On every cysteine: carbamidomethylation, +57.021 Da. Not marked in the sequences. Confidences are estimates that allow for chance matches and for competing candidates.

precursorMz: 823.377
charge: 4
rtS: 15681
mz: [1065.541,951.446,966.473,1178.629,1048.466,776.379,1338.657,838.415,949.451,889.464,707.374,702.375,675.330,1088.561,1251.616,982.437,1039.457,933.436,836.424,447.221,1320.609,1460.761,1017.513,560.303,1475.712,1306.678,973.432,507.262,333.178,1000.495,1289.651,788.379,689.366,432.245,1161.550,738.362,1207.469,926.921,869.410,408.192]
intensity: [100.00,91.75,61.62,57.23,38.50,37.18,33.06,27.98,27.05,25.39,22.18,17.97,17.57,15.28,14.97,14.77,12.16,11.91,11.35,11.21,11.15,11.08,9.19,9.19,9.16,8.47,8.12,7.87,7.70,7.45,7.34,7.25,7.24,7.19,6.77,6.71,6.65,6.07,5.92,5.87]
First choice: YPFVSIEDPFDQDDFHSYAQLTNEVGEK (99%)
Modified residues: none | Protein: Enolase 2 (ENO2, Q9BPL7) | Residues: 297-324 | Order not shown by the fragments: Y1-F3, S5-I6, P9-F10, D11-Q12, D14-F15, N23-E24, G26-K28
Peak annotations: 333.18 y3, 408.19 b3, 432.25 y4, 507.26 b4, 675.33 y6, 689.37 b6-18, 707.37 b6, 738.36 y13^2, 776.38 y7, 836.42 b7, 869.41 y15^2, 889.46 y8, 926.92 y16^2, 933.44 b8-18, 951.45 b8, 982.44 y17-17^2, 1000.50 y9-17, 1017.51 y9, 1039.46 y18-18^2, 1048.47 y18^2, 1088.56 y10, 1251.62 y11, 1338.66 y12, 1475.71 y13

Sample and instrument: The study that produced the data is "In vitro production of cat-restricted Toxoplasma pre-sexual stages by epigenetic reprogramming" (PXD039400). The study's record names Homo sapiens and Toxoplasma gondii RH. The sample: strain: RH AP2XII-1 mAID / AP2XI-2 mAID; material: infected human foreskin fibroblast cells; genotype: AP2XII-1 and AP2XI-2 conditional double knockdown (auxin-inducible degron); treatment: indole-3-acetic acid (AP2 depletion); time: 48 h; medium: DMEM with 10% fetal bovine serum. Digestion of the proteins employed trypsin. The mass spectrometer was Q Exactive HF.